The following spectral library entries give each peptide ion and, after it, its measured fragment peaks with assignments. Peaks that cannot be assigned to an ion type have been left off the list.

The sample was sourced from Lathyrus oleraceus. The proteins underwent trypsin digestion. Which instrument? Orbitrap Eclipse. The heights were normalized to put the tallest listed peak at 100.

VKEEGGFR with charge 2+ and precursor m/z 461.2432
84.044=1% = E-H2O immonium
84.080=19% = K-NH3 immonium
102.055=1% = E immonium
120.080=3% = F immonium
158.092=2% = y1-NH3
175.119=6% = y1
211.144=2% = b2-NH3
228.171=8% = b2
240.134=3% = internal-KE-H2O
258.145=1% = internal-KE
305.161=2% = y2-NH3
322.186=1% = y2
339.203=1% = b3-H2O
357.213=5% = b3
379.208=2% = y3
402.704=1% = y7-H2O^2
403.195=14% = y7-NH3^2
411.709=38% = y7^2
419.205=2% = y4-NH3
436.230=20% = y4
486.256=1% = b4
547.262=3% = y5-H2O
565.273=29% = y5
676.305=10% = y6-H2O
677.290=2% = y6-NH3
694.315=100% = y6
822.409=7% = y7
How sure: near certain

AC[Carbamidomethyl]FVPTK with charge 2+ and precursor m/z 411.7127
72.081=4% = V immonium
84.081=12% = K-NH3 immonium
120.081=17% = F immonium
129.102=16% = y1-H2O
130.086=11% = y1-NH3
133.043=4% = C(cam) immonium
147.113=23% = y1
171.113=6% = internal-PT-CO
199.108=9% = internal-PT
204.080=8% = a2
219.149=6% = internal-FV-CO
230.150=5% = y2-H2O
232.075=17% = b2
247.144=2% = internal-FV
248.160=17% = y2
280.111=10% = internal-C[Carbamidomethyl]F-CO
308.106=8% = internal-C[Carbamidomethyl]F
327.203=10% = y3-H2O
345.213=100% = y3
367.189=2% = y6-H2O^2
376.194=4% = y6^2
379.143=3% = b3
407.175=5% = internal-C[Carbamidomethyl]FV
426.270=2% = y4-H2O
444.281=13% = y4
591.349=14% = y5
751.377=3% = y6
How sure: near certain

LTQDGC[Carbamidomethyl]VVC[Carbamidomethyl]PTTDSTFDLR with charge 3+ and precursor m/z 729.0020
133.042=26% = C(cam) immonium
171.112=9% = internal-PT-CO
175.118=10% = y1
187.144=7% = a2
199.107=7% = internal-PT
215.139=6% = b2
244.092=6% = internal-QD
258.090=5% = internal-C[Carbamidomethyl]P
260.106=6% = internal-C[Carbamidomethyl]V
288.203=75% = y2
317.128=6% = internal-GC[Carbamidomethyl]V
325.187=5% = b3-H2O
333.086=9% = internal-DGC[Carbamidomethyl]
345.140=4% = internal-TQD
359.138=6% = internal-C[Carbamidomethyl]PT
403.230=5% = y3
415.182=7% = internal-PTTD
416.194=6% = internal-GC[Carbamidomethyl]VV
432.155=8% = internal-DGC[Carbamidomethyl]V
458.224=6% = b4
550.298=10% = y4
576.782=19% = y10^2
647.792=9% = y11-H2O^2
651.346=12% = y5
656.797=15% = y11^2
675.278=14% = b6
738.379=43% = y6
746.351=6% = a7
756.336=14% = b7-H2O
774.345=22% = b7
853.406=44% = y7
873.414=12% = b8
954.453=56% = y8
1033.445=6% = b9
1037.491=5% = y9-H2O
1055.502=27% = y9
1134.543=24% = y10-H2O
1152.553=100% = y10
1294.576=8% = y11-H2O
1312.584=21% = y11
How sure: near certain

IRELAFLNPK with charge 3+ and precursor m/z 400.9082
86.096=17% = L/I immonium
102.055=4% = E immonium
120.081=100% = F immonium
129.102=33% = y1-H2O
130.086=14% = y1-NH3
147.113=23% = y1
191.118=7% = b3-H2O^2
226.155=15% = y2-H2O
228.135=5% = internal-LN
233.165=16% = internal-FL-CO
244.166=92% = y2
253.166=17% = b2-NH3
261.160=8% = internal-FL
270.193=12% = b2
341.183=15% = y3-NH3
358.209=28% = y3
371.241=28% = a3
375.203=5% = internal-FLN
382.211=6% = b3-NH3
399.236=48% = b3
470.274=5% = b8-H2O^2
471.294=37% = y4
484.325=28% = a4
512.320=55% = b4
555.362=33% = a5
583.357=57% = b5
618.362=39% = y5
689.398=8% = y6
702.429=11% = a6
730.425=13% = b6
How sure: near certain

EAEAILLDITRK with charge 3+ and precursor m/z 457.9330
102.055=15% = a1
129.102=5% = y1-H2O
130.086=4% = y1-NH3
147.113=4% = y1
157.133=21% = internal-AI-CO
173.092=19% = a2
183.076=25% = b2-H2O
185.128=10% = internal-AI
199.180=37% = internal-IL-CO
201.087=21% = b2
227.176=14% = internal-IL
259.177=3% = y4^2
272.125=4% = internal-AEA
296.160=6% = internal-EAI-H2O
298.213=8% = internal-AIL
312.119=27% = b3-H2O
314.171=7% = internal-EAI
316.690=8% = y5^2
342.203=7% = internal-LLD
373.233=29% = y6^2
383.156=12% = b4-H2O
401.169=4% = b4
404.262=19% = y3
429.775=43% = y7^2
486.317=15% = y8^2
496.240=3% = b5-H2O
514.254=3% = b5
517.346=37% = y4
521.835=12% = y9^2
577.352=9% = y10-H2O^2
586.358=4% = y10^2
614.360=4% = y5-H2O
615.345=4% = y5-NH3
632.372=100% = y5
727.449=4% = y6-H2O
728.428=3% = y6-NH3
745.456=92% = y6
858.539=49% = y7
971.617=6% = y8
How sure: near certain